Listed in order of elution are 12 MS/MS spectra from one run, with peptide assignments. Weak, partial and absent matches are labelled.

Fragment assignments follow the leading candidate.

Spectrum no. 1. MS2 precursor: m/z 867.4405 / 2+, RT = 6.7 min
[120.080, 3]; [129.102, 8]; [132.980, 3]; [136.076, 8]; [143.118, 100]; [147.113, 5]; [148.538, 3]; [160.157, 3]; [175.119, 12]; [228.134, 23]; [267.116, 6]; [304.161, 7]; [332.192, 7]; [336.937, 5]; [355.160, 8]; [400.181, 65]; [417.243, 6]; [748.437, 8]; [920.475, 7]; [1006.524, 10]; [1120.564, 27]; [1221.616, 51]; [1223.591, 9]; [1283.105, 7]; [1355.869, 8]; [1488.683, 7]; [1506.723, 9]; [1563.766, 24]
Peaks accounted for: immonium F (120.080), a(1) (143.118), y(1) (175.119), b(2) (228.134), y(2) (304.161), int AFL (332.192), b(4) (400.181), y(3) (417.243), y(6) (748.437), y(8) (1006.524), y(9) (1120.564), y(10) (1221.616), y(14) (1563.766)
Call: [Carbamidomethyl]-IGGDITNEEAFLIER
Posterior probability: 0.70
Also possible: none close
Neutral mass: 1732.866 Da

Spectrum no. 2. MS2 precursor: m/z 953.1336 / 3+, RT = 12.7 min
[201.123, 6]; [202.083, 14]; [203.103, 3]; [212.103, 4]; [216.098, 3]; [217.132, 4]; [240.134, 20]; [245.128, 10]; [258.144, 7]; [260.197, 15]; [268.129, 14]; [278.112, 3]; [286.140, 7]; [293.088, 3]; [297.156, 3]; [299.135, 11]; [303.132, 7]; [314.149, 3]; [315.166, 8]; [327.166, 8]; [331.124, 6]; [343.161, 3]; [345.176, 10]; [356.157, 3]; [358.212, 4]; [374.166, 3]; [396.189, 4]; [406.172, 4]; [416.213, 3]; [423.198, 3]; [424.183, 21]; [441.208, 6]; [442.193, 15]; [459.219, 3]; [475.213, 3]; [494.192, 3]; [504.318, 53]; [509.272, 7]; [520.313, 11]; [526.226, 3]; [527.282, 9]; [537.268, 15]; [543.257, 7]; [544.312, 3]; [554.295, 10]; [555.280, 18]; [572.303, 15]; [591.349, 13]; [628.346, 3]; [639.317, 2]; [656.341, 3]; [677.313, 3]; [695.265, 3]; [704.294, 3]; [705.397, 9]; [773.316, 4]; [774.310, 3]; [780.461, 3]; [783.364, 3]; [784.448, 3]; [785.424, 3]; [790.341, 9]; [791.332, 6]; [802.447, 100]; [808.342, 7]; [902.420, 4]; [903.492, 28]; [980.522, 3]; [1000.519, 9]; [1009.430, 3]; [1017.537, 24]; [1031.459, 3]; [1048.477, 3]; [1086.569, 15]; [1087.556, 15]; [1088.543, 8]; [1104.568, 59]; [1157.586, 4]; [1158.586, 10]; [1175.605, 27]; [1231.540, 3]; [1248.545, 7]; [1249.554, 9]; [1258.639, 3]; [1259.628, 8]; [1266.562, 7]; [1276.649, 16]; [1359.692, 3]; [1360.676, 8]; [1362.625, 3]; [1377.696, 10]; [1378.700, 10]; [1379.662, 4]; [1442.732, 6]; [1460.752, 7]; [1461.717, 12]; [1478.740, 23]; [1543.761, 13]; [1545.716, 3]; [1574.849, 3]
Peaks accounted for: int SL (201.123), int SN (202.083), int TT (203.103), int PN (212.103), int NT (216.098), int PF-CO (217.132), b(3)-H2O (240.134), int PF (245.128), b(3) (258.144), y(2) (260.197), int YN (278.112), int LSN-H2O (297.156), int PNS (299.135), int SNT (303.132), int LSN (315.166), b(4)-H2O (327.166), int NN[Deamidated]T (331.124), int LNN[Deamidated] (343.161), b(4) (345.176), int PFL (358.212), int TASN (374.166), int PNSP (396.189), int NSIT (416.213), b(5)-H2O (441.208), b(5)-NH3 (442.193), b(5) (459.219), int NN[Deamidated]TY (494.192), y(4) (504.318), y(9)++ (509.272), int PNSPF (543.257), a(6) (544.312), b(6)-H2O (554.295), b(6)-NH3 (555.280), b(6) (572.303), y(5) (591.349), int PNSPFL (656.341), y(6) (705.397), b(8)-H2O (783.364), y(7)-NH3 (785.424), y(7) (802.447), b(9) (902.420), y(8) (903.492), y(9)-NH3 (1000.519), y(9) (1017.537), y(10) (1104.568), y(11)-H2O (1157.586), y(11)-NH3 (1158.586), y(11) (1175.605), b(12)-H2O (1248.545), b(12)-H2O isotope (1249.554), y(12)-H2O (1258.639), y(12)-NH3 (1259.628), b(12) (1266.562), y(12) (1276.649), y(13)-H2O (1359.692), y(13)-NH3 (1360.676), b(13)-NH3 (1362.625), y(13) (1377.696), y(13) isotope (1378.700), y(14)-NH3 (1461.717), y(14) (1478.740)
Call: GSLSNLNN[Deamidated]TYNSITTTASNTPNSPFLK
Posterior probability: 0.55
Also possible: GSLSNLN[Deamidated]NTYNSITTTASNTPNSPFLK 0.40
The doubt is over which residue is modified.
Neutral mass: 2856.379 Da

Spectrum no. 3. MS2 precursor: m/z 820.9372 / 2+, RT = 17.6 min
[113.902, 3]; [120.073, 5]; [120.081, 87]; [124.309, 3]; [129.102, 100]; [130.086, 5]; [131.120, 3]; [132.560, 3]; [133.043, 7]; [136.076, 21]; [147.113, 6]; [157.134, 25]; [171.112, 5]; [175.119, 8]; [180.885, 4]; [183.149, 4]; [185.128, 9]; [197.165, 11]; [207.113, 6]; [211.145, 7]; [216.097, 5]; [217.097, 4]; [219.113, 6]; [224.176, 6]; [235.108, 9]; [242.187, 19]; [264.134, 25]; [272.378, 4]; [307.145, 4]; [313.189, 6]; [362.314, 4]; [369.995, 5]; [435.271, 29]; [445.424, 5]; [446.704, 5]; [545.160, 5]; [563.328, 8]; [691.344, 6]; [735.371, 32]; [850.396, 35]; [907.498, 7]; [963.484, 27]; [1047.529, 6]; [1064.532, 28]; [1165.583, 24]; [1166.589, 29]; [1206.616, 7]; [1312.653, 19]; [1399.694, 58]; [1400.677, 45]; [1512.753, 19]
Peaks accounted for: immonium F (120.081), y(1) (175.119), int SF-CO (207.113), int SF-H2O (217.097), b(2)-H2O (224.176), int SF (235.108), b(2) (242.187), y(3) (435.271), y(12)-H2O++ (691.344), y(6) (735.371), y(7) (850.396), y(8) (963.484), y(9)-NH3 (1047.529), y(9) (1064.532), y(10) (1165.583), y(10) isotope (1166.589), b(11) (1206.616), y(11) (1312.653), y(12) (1399.694), y(12) isotope (1400.677), y(13) (1512.753)
Call: KLSFTTIDANDFLR
Posterior probability: 0.99
Also possible: none close
PTMs: none; Share of listed intensity explained: 62%; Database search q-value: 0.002; Neutral mass: 1639.860 Da; Peptide ends: one end was not made by the enzyme

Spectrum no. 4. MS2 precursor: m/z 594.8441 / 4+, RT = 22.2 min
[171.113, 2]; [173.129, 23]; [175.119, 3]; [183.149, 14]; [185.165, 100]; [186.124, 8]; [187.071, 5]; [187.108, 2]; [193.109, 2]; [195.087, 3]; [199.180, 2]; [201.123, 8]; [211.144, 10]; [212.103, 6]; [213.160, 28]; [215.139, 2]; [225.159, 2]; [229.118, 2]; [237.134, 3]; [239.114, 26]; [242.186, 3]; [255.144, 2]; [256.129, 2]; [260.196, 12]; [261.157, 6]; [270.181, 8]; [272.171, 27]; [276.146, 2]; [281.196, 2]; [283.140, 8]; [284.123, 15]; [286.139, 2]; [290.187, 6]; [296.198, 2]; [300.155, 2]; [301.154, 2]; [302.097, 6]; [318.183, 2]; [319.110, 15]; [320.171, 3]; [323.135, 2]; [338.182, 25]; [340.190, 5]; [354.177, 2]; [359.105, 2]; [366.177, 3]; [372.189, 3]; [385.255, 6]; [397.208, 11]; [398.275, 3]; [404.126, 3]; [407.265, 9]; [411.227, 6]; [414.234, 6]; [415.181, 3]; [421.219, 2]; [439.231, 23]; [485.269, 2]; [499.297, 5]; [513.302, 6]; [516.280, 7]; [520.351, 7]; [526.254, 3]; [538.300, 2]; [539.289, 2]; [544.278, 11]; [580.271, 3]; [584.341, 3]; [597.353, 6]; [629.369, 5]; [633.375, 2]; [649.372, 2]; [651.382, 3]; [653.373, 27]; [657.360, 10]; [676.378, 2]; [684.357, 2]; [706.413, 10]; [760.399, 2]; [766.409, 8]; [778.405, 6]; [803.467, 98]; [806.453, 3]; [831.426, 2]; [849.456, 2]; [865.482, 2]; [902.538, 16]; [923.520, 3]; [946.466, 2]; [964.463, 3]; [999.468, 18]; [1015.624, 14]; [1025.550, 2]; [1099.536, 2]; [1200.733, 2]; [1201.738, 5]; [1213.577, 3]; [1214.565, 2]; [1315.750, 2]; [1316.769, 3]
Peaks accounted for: a(2) (185.165), b(2) (213.160), y(2)-H2O (242.186), y(2) (260.196), int PGE (284.123), b(3)-H2O (296.198), int GEL (300.155), int N[Deamidated]GK (301.154), int TVH-H2O (320.171), int TVH (338.182), int PIE (340.190), int AN[Deamidated]GK (372.189), int PGEL (397.208), int GKLV (398.275), y(3) (407.265), int PIEA (411.227), int N[Deamidated]GKL (414.234), int TVHT (439.231), y(4) (520.351), int PIEAN[Deamidated] (526.254), int PGELF (544.278), b(6)-H2O (633.375), b(6) (651.382), b(19)+++ (657.360), y(6) (706.413), y(7) (803.467), y(15)-NH3++ (806.453), y(8) (902.538), y(9) (1015.624), y(11) (1200.733), y(12) (1315.750), y(12) isotope (1316.769)
Call: LVTVHTPIEAN[Deamidated]GKLVPGELFLK
Posterior probability: 0.90
Also possible: none close
PTMs: deamidation on N11; Share of listed intensity explained: 54%; Neutral mass: 2375.347 Da

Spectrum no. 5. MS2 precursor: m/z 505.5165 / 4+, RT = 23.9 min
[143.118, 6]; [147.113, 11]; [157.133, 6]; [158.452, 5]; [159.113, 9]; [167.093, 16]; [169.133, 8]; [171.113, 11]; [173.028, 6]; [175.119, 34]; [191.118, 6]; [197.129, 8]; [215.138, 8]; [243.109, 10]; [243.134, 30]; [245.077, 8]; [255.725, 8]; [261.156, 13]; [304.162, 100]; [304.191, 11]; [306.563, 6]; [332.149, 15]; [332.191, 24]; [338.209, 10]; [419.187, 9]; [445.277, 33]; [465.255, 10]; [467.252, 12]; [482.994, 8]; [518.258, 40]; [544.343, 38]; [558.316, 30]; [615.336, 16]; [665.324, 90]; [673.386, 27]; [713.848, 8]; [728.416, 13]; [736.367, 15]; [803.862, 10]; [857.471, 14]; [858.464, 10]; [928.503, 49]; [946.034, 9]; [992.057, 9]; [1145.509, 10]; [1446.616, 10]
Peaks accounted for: int IG-CO (143.118), a(1) (167.093), int IG (171.113), y(1) (175.119), int LE-CO (215.138), int NQ (243.109), int LE (243.134), int DE (245.077), y(2) (304.162), b(2) (332.149), y(3) (419.187), y(4) (518.258), b(4) (558.316), b(5) (615.336), y(5) (665.324), b(6) (728.416), y(6) (736.367), b(7) (857.471), b(15)++ (858.464), b(8) (928.503)
Call: [Carbamidomethyl]-HHLIGLEAINQAFVDER
Posterior probability: 0.55
Also possible: HH[Carbamidomethyl]LIGLEAINQAFVDER 0.10; H[Carbamidomethyl]HLIGLEAINQAFVDER 0.10
The doubt is over which residue is modified.
Neutral mass: 2018.037 Da

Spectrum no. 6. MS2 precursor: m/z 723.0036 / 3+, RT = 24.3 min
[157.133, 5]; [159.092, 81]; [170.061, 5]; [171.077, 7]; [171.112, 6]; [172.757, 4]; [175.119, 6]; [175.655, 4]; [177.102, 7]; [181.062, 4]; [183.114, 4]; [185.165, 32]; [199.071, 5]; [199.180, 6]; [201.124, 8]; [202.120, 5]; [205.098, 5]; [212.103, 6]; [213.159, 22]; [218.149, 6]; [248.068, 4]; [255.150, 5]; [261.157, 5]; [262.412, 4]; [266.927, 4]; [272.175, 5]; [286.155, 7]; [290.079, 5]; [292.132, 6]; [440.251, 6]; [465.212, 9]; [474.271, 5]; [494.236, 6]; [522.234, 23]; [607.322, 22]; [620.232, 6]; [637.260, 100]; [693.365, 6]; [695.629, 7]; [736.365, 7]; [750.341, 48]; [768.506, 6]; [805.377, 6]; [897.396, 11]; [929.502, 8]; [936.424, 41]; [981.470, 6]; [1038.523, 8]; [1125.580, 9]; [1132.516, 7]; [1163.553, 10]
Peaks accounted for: immonium W (159.092), int AV (171.112), a(2) (185.165), y(2)-NH3 (201.124), b(2) (213.159), y(2) (218.149), int SC[Carbamidomethyl] (248.068), int VW (286.155), y(4) (465.212), y(5) (522.234), y(6)-NH3 (620.232), y(6) (637.260), y(7) (750.341), y(8) (936.424), b(11) (1132.516), y(11) (1163.553)
Call: VLATDMC[Carbamidomethyl]NVGAVWLN[Deamidated]GSC[Carbamidomethyl]AK
Posterior probability: 0.90
Also possible: none close
PTMs: carbamidomethylation on C7, deamidation on N15 and carbamidomethylation on C18; Share of listed intensity explained: 65%; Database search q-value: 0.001; Neutral mass: 2165.989 Da

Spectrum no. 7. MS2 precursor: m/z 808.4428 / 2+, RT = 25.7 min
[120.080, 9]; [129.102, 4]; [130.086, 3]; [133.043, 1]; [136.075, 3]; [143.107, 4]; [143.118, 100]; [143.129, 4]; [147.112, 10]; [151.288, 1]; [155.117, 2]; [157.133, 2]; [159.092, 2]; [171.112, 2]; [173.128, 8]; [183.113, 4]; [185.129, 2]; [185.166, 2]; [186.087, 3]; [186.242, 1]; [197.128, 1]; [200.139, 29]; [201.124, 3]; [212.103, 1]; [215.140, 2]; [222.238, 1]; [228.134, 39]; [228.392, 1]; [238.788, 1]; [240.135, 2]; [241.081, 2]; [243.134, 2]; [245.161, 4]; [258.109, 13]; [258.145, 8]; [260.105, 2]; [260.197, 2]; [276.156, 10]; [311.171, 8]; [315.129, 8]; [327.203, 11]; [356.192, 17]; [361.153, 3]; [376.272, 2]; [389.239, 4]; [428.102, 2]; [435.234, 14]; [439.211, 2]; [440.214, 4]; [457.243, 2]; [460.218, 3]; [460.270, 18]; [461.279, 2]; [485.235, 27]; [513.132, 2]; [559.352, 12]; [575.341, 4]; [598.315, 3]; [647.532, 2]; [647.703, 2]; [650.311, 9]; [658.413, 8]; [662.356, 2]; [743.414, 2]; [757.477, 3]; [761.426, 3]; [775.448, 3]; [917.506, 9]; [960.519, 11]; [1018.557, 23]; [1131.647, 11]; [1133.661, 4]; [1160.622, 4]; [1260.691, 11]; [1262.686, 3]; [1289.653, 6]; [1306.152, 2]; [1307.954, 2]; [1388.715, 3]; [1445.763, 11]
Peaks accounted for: y(1)-H2O (129.102), y(1)-NH3 (130.086), immonium C(cam) (133.043), a(1) (143.118), y(1) (147.112), int AI-CO (157.133), b(1) (171.112), int AI (185.129), int GQ (186.087), int IT-H2O (197.128), a(2) (200.139), int IT (215.140), b(2) (228.134), int EI (243.134), int QE (258.109), y(2)-H2O (258.145), int C[Carbamidomethyl]V (260.105), y(2) (276.156), int GQE (315.129), b(3) (356.192), int TC[Carbamidomethyl]V (361.153), y(3) (389.239), a(4) (457.243), int TC[Carbamidomethyl]VV (460.218), y(4) (460.270), y(4) isotope (461.279), b(4) (485.235), y(5) (559.352), b(5) (598.315), y(6) (658.413), y(7) (757.477), y(8) (917.506), y(9) (1018.557), y(10) (1131.647), y(11) (1260.691), y(13) (1445.763)
Call: [Carbamidomethyl]-IGQEITC[Carbamidomethyl]VVVAIEK
Posterior probability: 0.90
Also possible: none close
PTMs: carbamidomethylation on the N-terminus and carbamidomethylation on C7; Share of listed intensity explained: 71%; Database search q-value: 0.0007; Neutral mass: 1614.871 Da

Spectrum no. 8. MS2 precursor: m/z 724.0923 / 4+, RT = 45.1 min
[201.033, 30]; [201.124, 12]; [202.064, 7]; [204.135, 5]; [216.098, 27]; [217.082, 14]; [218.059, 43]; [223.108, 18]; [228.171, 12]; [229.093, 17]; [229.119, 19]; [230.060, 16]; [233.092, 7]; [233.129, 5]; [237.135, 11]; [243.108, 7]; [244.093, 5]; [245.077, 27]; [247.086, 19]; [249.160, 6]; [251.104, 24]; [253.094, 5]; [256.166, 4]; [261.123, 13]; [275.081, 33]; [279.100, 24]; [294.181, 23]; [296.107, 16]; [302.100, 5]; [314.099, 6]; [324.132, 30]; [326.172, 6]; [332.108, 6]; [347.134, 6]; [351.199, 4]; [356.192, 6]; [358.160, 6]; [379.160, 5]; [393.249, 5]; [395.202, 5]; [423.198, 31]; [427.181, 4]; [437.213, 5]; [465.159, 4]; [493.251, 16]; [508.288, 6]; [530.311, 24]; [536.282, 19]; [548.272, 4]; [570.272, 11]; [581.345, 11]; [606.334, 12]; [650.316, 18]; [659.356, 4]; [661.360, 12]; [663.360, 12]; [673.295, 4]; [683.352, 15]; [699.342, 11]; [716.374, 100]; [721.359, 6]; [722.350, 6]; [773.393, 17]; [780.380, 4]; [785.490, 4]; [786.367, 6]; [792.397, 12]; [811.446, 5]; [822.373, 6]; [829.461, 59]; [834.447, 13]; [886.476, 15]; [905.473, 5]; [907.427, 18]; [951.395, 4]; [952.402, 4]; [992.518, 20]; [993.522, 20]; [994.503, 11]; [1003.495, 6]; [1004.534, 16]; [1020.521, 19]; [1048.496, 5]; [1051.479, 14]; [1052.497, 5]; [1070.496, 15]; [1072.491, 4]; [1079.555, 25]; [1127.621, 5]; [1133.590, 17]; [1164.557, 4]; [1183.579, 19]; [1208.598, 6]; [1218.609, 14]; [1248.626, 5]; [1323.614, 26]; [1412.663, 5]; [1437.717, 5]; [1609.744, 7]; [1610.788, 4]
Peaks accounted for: b(2) (218.059), y(2) (294.181), int DEG (302.100), int DES-H2O (314.099), int GEH (324.132), int DES (332.108), int NQL (356.192), int LDE (358.160), y(3) (393.249), int GEHV (423.198), int LGEH (437.213), int YDEG (465.159), y(4) (530.311), y(5) (659.356), y(6)-NH3 (699.342), y(6) (716.374), y(7)-H2O (811.446), y(7) (829.461), y(8) (992.518), y(8) isotope (993.522), y(9) (1079.555), y(10) (1208.598), y(21)-NH3++ (1248.626), y(11) (1323.614)
Call: GC[Carbamidomethyl]YDEGIIH[Carbamidomethyl]NQLLDESYLGEHVFK
Posterior probability: 0.45
Also possible: [Carbamidomethyl]-GC[Carbamidomethyl]YDEGIIHNQLLDESYLGEHVFK 0.15
The doubt is over which residue is modified.
Neutral mass: 2892.340 Da

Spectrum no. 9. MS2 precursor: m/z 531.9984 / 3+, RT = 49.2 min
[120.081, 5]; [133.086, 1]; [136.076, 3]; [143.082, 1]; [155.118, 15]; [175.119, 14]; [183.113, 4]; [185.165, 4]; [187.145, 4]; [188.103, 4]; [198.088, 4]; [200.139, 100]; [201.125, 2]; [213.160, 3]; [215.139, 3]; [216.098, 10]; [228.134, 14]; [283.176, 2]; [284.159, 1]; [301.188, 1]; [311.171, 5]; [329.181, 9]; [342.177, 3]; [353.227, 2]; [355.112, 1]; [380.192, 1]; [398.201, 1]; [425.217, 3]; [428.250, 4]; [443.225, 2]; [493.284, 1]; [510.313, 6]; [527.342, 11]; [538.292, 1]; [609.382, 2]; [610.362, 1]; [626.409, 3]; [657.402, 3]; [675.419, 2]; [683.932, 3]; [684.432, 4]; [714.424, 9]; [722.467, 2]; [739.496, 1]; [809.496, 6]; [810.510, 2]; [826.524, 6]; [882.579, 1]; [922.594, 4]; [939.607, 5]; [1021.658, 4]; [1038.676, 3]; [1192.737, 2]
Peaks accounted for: y(1) (175.119), int LS-H2O (183.113), int IV-CO (185.165), int TI-CO (187.145), int NT-CO (188.103), int NT-H2O (198.088), a(2) (200.139), int LS (201.125), int IV (213.160), int TI (215.139), int NT (216.098), b(2) (228.134), int LNT-H2O (311.171), int LNT (329.181), b(3) (342.177), int PVR (353.227), b(4)-H2O (425.217), int NTIV (428.250), b(4) (443.225), y(4)-NH3 (510.313), y(4) (527.342), b(5)-H2O (538.292), y(5)-NH3 (609.382), y(5) (626.409), y(12)-NH3++ (675.419), y(12)++ (683.932), y(12)++ isotope (684.432), y(6)-NH3 (722.467), y(6) (739.496), y(7)-NH3 (809.496), y(7)-NH3 isotope (810.510), y(7) (826.524), y(8)-NH3 (922.594), y(8) (939.607), y(9)-NH3 (1021.658), y(9) (1038.676)
Call: [Carbamidomethyl]-GLNTIVLSLVPVRR
Posterior probability: 0.70
Also possible: none close
Neutral mass: 1592.973 Da

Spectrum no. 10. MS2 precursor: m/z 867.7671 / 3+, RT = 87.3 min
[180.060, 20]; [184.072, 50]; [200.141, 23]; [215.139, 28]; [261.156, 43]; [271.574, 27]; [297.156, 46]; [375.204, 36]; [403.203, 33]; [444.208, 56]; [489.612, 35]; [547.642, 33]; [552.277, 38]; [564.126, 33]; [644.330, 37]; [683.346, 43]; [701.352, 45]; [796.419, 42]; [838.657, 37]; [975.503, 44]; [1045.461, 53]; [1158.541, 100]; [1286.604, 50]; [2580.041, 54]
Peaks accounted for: b(2)-H2O (184.072), y(2) (261.156), b(3)-H2O (297.156), int FVQ (375.204), int PTGF (403.203), b(4) (444.208), y(5) (552.277), b(6) (644.330), b(7)-H2O (683.346), b(7) (701.352), b(8)-H2O (796.419), y(9) (1045.461), y(10) (1158.541), y(11) (1286.604)
Call: [Carbamidomethyl]-GSLEVTGIPTGFVQLDNYTSGFNK
Posterior probability: 0.40
Also possible: none close
Neutral mass: 2600.279 Da

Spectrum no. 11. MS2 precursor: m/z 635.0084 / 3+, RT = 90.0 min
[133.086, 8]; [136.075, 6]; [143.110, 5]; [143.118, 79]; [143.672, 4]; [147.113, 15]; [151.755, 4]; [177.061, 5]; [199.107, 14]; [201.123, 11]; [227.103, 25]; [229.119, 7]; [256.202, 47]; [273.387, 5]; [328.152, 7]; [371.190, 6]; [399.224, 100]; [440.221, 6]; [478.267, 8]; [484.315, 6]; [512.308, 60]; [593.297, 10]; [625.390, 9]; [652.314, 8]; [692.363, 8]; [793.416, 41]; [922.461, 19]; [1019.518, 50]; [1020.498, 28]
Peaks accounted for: a(1) (143.118), y(1) (147.113), int TP (199.107), int IS (201.123), int PE (227.103), int ID (229.119), a(2) (256.202), int TPE (328.152), b(3) (399.224), y(4) (478.267), a(4) (484.315), b(4) (512.308), y(5) (593.297), b(5) (625.390), y(6) (692.363), y(7) (793.416), y(8) (922.461), y(9) (1019.518)
Call: [Carbamidomethyl]-LIDIISATPETVDSLMK
Posterior probability: 0.75
Also possible: none close
Neutral mass: 1902.003 Da

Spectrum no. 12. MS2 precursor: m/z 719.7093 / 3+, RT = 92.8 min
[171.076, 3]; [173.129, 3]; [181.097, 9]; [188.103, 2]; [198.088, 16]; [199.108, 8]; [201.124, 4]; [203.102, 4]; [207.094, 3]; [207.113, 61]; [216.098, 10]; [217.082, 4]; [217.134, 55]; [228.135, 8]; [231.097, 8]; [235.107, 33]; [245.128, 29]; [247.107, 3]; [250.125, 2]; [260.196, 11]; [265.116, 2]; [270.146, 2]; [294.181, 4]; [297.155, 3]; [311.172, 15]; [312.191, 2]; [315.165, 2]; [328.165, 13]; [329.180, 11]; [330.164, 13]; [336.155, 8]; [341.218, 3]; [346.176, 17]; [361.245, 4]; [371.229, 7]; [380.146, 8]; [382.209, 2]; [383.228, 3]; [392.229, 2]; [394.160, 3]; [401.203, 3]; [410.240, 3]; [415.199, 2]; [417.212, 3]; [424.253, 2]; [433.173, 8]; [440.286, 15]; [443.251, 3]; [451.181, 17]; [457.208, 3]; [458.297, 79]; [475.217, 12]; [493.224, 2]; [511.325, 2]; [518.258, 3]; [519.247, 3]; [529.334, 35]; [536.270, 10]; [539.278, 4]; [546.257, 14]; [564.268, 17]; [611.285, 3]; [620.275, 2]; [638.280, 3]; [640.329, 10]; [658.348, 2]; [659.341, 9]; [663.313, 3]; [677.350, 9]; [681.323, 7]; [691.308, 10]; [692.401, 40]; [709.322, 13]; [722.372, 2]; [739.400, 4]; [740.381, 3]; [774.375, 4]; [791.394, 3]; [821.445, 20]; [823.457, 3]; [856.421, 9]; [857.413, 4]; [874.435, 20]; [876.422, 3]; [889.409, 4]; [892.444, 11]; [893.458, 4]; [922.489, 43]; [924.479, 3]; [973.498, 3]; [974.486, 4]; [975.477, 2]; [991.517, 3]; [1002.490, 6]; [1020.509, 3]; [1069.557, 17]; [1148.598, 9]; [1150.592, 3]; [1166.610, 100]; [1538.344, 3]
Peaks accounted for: int TV-CO (173.129), int PT-H2O (181.097), int NT-CO (188.103), int NT-H2O (198.088), int PT (199.108), int TV (201.124), int TQ[Deamidated]-CO (203.102), a(2) (207.113), int NT (216.098), int TD (217.082), int PF-CO (217.134), int LN (228.135), int TQ[Deamidated] (231.097), b(2) (235.107), int PF (245.128), int YT-H2O (247.107), y(2) (260.196), int YT (265.116), int APT (270.146), int PTI-H2O (294.181), int NTV-H2O (297.155), int LNT-H2O (311.172), int PTI (312.191), int NTV (315.165), int PFT-H2O (328.165), int LNT (329.180), int TDI (330.164), b(3) (336.155), int ILN (341.218), int PFT (346.176), y(3) (361.245), int YTD (380.146), int APTI (383.228), int TQ[Deamidated]Y (394.160), b(4)-H2O (433.173), y(4)-H2O (440.286), int TDIL (443.251), b(4) (451.181), y(4) (458.297), int PFTQ[Deamidated] (475.217), int YTDI (493.224), y(5)-H2O (511.325), y(5) (529.334), a(5) (536.270), b(5)-H2O (546.257), b(5) (564.268), int PFTQ[Deamidated]Y (638.280), b(6)-H2O (659.341), b(6) (677.350), y(6) (692.401), int PFTQ[Deamidated]YA (709.322), b(7) (791.394), y(7) (821.445), b(8)-H2O (874.435), b(8) (892.444), b(8) isotope (893.458), y(8) (922.489), b(9)-H2O (973.498), b(9)-NH3 (974.486), b(9)-NH3 isotope (975.477), b(9) (991.517), y(9) (1069.557), y(10)-H2O (1148.598), y(10) (1166.610)
Call: AYTDILNTVPFTQ[Deamidated]YAPTIK
Posterior probability: 0.99
Also possible: none close
PTMs: deamidation on Q13; Share of listed intensity explained: 87%; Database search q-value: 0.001; Neutral mass: 2156.106 Da

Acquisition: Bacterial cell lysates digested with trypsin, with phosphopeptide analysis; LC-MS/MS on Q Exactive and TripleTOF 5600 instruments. The sample: organism: Helicobacter pylori. Digestion enzyme: trypsin.